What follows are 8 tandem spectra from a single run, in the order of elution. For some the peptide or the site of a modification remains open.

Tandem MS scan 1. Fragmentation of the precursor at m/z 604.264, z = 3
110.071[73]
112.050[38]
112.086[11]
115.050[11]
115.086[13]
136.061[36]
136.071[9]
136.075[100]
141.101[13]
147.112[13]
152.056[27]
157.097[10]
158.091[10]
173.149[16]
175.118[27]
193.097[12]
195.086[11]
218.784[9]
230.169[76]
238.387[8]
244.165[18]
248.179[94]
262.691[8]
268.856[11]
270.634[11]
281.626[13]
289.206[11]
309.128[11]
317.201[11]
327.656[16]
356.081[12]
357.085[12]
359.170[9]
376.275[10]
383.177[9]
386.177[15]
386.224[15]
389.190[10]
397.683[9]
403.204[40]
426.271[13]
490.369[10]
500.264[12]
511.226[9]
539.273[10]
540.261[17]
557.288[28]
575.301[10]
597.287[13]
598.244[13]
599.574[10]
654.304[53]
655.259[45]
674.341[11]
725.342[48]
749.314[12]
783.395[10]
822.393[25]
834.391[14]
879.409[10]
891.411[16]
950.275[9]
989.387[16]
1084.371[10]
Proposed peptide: [TMT6plex]-SS[Phospho]GGGYGGGPAGGHGGNR - 0.95
Formula: C67[13C]4H109N25[15N]O28P
Ions assigned: 136.075 (imm(Y)), 230.169 (whole tag), 110.071 (imm(H)), 654.304 (y7), 725.342 (y8), 655.259 (b5), 403.204 (y4), 557.288 (b5-H3PO4), 175.118 (y1), 822.393 (y9), 540.261 (y5), 327.656 (y7++), 989.387 (b9), 891.411 (b9-H3PO4), 386.224 (b2-H3PO4), 386.177 (y4-NH3), 834.391 (b8-H3PO4), 597.287 (y6), 598.244 (b4), 500.264 (b4-H3PO4), 309.128 (GGHG internal), 195.086 (GH internal), 112.086 (imm(R-NH3)), 270.634 (y5++), 317.201 (b1), 289.206 (a1), 115.050 (GG internal), 879.409 (y10), 158.091 (y1-NH3)

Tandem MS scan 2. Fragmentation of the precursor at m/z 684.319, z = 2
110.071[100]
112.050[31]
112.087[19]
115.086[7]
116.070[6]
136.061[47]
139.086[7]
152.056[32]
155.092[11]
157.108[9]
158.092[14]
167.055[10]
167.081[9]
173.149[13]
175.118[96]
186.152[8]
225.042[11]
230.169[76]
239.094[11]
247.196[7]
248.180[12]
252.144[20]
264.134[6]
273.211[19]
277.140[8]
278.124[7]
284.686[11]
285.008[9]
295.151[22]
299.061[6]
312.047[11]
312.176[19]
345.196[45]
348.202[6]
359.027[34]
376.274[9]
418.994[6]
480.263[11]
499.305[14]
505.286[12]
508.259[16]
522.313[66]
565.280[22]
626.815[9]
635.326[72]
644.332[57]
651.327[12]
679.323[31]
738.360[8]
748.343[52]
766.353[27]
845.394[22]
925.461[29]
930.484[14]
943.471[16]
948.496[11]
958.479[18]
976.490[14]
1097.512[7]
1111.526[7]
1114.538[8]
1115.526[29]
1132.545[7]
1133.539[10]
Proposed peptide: [TMT6plex]-DYGNS[Phospho]PLHR - 0.99
Formula: C53[13C]4H88N16[15N]O20P
Ions assigned: 110.071 (imm(H)), 175.118 (y1), 230.169 (whole tag), 635.326 (prec-H3PO4++), 522.313 (y4), 748.343 (b5-H3PO4), 345.196 (b1), 679.323 (b4), 925.461 (y8-H3PO4), 565.280 (b3), 845.394 (b6-H3PO4), 295.151 (y2-NH3), 312.176 (y2), 112.087 (imm(R-NH3)), 958.479 (b7-H3PO4), 508.259 (b2), 158.092 (y1-NH3), 651.327 (a4), 505.286 (y4-NH3), 480.263 (a2), 157.108 (y1-H2O), 348.202 (PLH internal)

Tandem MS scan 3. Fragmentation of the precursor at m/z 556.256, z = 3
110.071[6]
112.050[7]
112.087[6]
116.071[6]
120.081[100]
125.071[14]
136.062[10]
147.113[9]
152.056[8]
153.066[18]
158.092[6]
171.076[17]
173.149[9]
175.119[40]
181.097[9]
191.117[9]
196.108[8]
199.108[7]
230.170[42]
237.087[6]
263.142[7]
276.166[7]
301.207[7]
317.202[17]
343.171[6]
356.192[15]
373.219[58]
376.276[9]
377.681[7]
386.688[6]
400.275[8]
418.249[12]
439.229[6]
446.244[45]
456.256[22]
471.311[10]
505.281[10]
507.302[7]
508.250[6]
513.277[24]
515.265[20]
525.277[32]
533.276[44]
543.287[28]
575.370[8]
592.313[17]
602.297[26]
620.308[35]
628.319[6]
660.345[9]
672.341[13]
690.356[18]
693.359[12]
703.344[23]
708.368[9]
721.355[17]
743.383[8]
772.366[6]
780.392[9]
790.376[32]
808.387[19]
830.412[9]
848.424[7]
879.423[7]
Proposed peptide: [TMT6plex]-SESSTSAFST[Phospho]PTR - 0.95
Formula: C63[13C]4H109N17[15N]O29P
Ions assigned: 120.081 (imm(F)), 373.219 (y3), 446.244 (b2), 533.276 (b3), 230.170 (whole tag), 175.119 (y1), 620.308 (b4), 790.376 (b6-H2O), 543.287 (y5-H3PO4), 602.297 (b4-H2O), 703.344 (b5-H2O), 456.256 (y4-H3PO4), 515.265 (b3-H2O), 808.387 (b6), 690.356 (y6-H3PO4), 592.313 (a4), 721.355 (b5), 317.202 (b1), 356.192 (y3-NH3), 693.359 (a5), 418.249 (a2), 505.281 (a3), 181.097 (PT-H2O internal), 780.392 (a6), 199.108 (PT internal), 879.423 (b7), 276.166 (y2), 848.424 (y8-H3PO4), 158.092 (y1-NH3), 112.087 (imm(R-NH3))

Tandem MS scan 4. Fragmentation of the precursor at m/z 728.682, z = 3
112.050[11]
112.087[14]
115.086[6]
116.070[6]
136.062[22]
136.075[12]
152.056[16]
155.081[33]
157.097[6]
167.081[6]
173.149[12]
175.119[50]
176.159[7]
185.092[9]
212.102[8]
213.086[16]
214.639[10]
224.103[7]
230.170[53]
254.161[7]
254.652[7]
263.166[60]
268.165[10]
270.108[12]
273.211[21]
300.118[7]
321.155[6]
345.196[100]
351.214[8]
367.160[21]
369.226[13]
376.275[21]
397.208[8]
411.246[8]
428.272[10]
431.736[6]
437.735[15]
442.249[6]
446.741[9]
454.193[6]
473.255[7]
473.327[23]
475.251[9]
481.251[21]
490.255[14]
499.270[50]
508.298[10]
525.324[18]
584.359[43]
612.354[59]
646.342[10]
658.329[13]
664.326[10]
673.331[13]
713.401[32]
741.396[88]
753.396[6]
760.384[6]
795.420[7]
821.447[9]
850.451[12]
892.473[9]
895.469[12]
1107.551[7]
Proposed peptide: [TMT6plex]-DPGLEPGPDSPGGSS[Phospho]PPRR - 0.99
Formula: C86[13C]4H144N26[15N]O34P
Ions assigned: 345.196 (b1), 741.396 (b5), 263.166 (y4++), 612.354 (b4), 230.170 (whole tag), 499.270 (b3), 175.119 (y1), 584.359 (a4), 155.081 (PG internal), 713.401 (a5), 367.160 (PGPD internal), 525.324 (y4), 213.086 (PD internal), 112.087 (imm(R-NH3)), 490.255 (y10-H3PO4++), 673.331 (y14-H3PO4++), 895.469 (b7), 270.108 (GPD internal), 428.272 (y3), 268.165 (PGL internal), 214.639 (y3++), 508.298 (y4-NH3), 446.741 (y9-H3PO4++), 892.473 (y9-H3PO4), 185.092 (SP internal), 351.214 (PPR internal), 411.246 (y3-NH3), 212.102 (PGG internal), 397.208 (PGLE internal), 254.652 (y4-NH3++), 795.420 (y8-H3PO4), 1107.551 (b9), 300.118 (PDS internal), 254.161 (PR internal), 167.081 (SP-H2O internal), 157.097 (SP-CO internal), 454.193 (PGPDS internal), 442.249 (b2)

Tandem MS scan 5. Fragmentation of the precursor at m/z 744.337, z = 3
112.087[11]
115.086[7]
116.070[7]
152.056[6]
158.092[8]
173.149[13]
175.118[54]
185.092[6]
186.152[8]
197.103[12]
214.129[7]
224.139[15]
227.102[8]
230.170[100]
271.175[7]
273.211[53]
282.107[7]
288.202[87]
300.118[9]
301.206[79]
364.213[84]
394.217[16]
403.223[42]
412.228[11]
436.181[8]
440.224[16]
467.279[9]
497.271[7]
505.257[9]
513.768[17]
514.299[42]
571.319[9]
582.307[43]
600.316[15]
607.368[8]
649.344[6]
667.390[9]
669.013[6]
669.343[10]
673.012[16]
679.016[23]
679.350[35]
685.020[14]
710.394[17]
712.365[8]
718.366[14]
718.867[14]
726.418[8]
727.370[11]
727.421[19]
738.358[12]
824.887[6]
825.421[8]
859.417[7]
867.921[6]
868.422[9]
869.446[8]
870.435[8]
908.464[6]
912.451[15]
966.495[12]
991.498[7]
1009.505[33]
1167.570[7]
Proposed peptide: [TMT6plex]-APSDS[Phospho]S[Phospho]LGTPSDGRPELR - 0.55; [TMT6plex]-APS[Phospho]DSS[Phospho]LGTPSDGRPELR - 0.35
The fragments leave the site open.
Ions assigned, assuming the first: 230.170 (whole tag), 288.202 (y2), 364.213 (y6++), 301.206 (b1), 175.118 (y1), 273.211 (a1), 582.307 (b4-H2O), 514.299 (y4), 1009.505 (y9-NH3), 727.421 (y6), 710.394 (y6-NH3), 513.768 (y9++), 440.224 (GRPE internal), 912.451 (y8-NH3), 600.316 (b4), 112.087 (imm(R-NH3)), 669.343 (b5-H3PO4), 467.279 (b3-H2O), 300.118 (PSD internal), 505.257 (y9-NH3++), 158.092 (y1-NH3), 227.102 (PE internal), 825.421 (y7-NH3), 214.129 (GR internal), 282.107 (PSD-H2O internal), 271.175 (y2-NH3), 1167.570 (y11-NH3), 497.271 (y4-NH3), 185.092 (PS internal), 649.344 (y12++)

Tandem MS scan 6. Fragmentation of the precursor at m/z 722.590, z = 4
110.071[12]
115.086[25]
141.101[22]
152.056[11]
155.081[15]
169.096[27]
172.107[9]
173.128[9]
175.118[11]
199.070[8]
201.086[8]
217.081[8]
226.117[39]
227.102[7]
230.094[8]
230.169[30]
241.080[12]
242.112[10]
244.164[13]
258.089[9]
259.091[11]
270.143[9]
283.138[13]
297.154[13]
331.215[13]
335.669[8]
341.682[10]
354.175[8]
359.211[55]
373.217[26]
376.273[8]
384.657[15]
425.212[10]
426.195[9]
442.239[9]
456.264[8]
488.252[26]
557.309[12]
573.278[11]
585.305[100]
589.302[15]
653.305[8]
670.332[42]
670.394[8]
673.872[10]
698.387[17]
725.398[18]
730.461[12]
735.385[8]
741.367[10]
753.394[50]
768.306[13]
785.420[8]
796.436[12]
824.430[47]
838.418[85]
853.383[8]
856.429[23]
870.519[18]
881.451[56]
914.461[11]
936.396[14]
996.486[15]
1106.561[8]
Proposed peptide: [TMT6plex]-EPEPAAGPQAEESATVSAPAPMS[Phospho]PTR - 0.99
Formula: C116[13C]4H193N31[15N]O46PS
Ions assigned: 585.305 (b3), 838.418 (y8-H3PO4), 881.451 (b7), 359.211 (b1), 753.394 (b5), 824.430 (b6), 670.332 (y6-H3PO4), 226.117 (PQ internal), 230.169 (whole tag), 169.096 (PA internal), 373.217 (y3), 141.101 (PA-CO internal), 725.398 (a5), 384.657 (y6++), 155.081 (GP internal), 996.486 (y10-H3PO4), 936.396 (y8), 768.306 (y6), 283.138 (GPQ internal), 331.215 (a1), 297.154 (PQA internal), 557.309 (a3), 796.436 (a6), 241.080 (EE-H2O internal), 259.091 (EE internal), 573.278 (y5-H3PO4), 175.118 (y1), 741.367 (y7-H3PO4), 426.195 (PQAE internal), 442.239 (y4-H3PO4), 201.086 (AE internal), 354.175 (AGPQ internal), 456.264 (b2), 735.385 (b5-H2O), 1106.561 (b9), 217.081 (ES internal), 199.070 (ES-H2O internal), 335.669 (y6-H3PO4++), 227.102 (PE internal)

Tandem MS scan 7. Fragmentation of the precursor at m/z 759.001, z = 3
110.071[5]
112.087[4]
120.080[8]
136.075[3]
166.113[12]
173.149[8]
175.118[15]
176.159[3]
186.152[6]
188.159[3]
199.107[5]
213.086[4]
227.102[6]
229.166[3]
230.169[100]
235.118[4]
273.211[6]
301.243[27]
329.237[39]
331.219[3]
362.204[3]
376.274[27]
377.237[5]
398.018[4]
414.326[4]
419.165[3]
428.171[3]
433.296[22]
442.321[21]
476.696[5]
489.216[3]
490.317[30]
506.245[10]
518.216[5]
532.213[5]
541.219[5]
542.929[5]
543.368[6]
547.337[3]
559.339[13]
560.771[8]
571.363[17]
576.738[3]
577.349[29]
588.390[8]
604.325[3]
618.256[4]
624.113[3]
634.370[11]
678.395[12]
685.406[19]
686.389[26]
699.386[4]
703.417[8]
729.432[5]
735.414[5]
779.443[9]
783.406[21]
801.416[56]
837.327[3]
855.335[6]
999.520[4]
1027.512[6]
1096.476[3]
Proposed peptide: [TMT6plex]-VLPDY[Phospho]SGWSC[Carbamidomethyl]S[Phospho]SGNK[TMT6plex] - 0.30; [TMT6plex]-VLPDYS[Phospho]GWSC[Carbamidomethyl]S[Phospho]SGNK[TMT6plex] - 0.15; [TMT6plex]-VLPDY[Phospho]SGWS[Phospho]C[Carbamidomethyl]SSGNK[TMT6plex] - 0.15; [TMT6plex]-VLPDYS[Phospho]GWS[Phospho]C[Carbamidomethyl]SSGNK[TMT6plex] - 0.10
The fragments leave the site open.
Ions assigned, assuming the first: 230.169 (whole tag), 329.237 (b1), 490.317 (y2), 301.243 (a1), 376.274 (y1), 442.321 (b2), 634.370 (y4), 414.326 (a2), 136.075 (imm(Y)), 547.337 (y3)

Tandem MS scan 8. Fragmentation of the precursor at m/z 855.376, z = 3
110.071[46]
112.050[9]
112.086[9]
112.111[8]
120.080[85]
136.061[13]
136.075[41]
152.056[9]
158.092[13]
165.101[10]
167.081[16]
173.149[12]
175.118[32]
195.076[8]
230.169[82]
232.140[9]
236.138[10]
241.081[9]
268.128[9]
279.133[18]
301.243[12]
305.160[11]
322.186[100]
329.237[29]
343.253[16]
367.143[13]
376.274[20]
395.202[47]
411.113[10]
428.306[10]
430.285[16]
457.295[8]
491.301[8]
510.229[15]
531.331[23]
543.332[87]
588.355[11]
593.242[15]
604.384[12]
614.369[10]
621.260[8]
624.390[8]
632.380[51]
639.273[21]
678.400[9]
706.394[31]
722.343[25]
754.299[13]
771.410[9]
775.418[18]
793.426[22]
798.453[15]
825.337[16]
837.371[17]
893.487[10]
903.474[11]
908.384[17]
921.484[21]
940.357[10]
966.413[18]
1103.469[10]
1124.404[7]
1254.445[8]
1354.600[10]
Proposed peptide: [TMT6plex]-LSTTPS[Phospho]PTSS[Phospho]LHEDGVEDFR - 0.45; [TMT6plex]-LSTTPS[Phospho]PTS[Phospho]SLHEDGVEDFR - 0.25; [TMT6plex]-LSTTPS[Phospho]PT[Phospho]SSLHEDGVEDFR - 0.15
The fragments leave the site open.
Ions assigned, assuming the first: 322.186 (y2), 120.080 (imm(F)), 230.169 (whole tag), 632.380 (b4), 110.071 (imm(H)), 175.118 (y1), 722.343 (y6), 531.331 (b3), 966.413 (y8), 837.371 (y7), 343.253 (b1), 430.285 (b2), 798.453 (b6-H3PO4), 158.092 (y1-NH3), 604.384 (a4), 305.160 (y2-NH3), 614.369 (b4-H2O), 1103.469 (y9), 112.086 (imm(R-NH3))

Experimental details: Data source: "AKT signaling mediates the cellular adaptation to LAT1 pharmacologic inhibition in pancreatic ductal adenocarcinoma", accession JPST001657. Source species: Homo sapiens. The study asks how pancreatic cancer cells adapt to pharmacologic inhibition of the amino acid transporter LAT1. MIA PaCa-2 cells were treated with the LAT1 inhibitor JPH203, and a second experiment combined it with the AKT inhibitor MK-2206. Each experiment is one TMT-multiplexed set: the phosphoproteomics set was enriched by IMAC and run as several fractions, and the combination set was run as two runs. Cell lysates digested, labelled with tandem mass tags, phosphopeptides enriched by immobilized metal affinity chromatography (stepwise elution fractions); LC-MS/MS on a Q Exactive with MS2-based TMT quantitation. Proteolysis: trypsin. Instrument of acquisition: Q Exactive.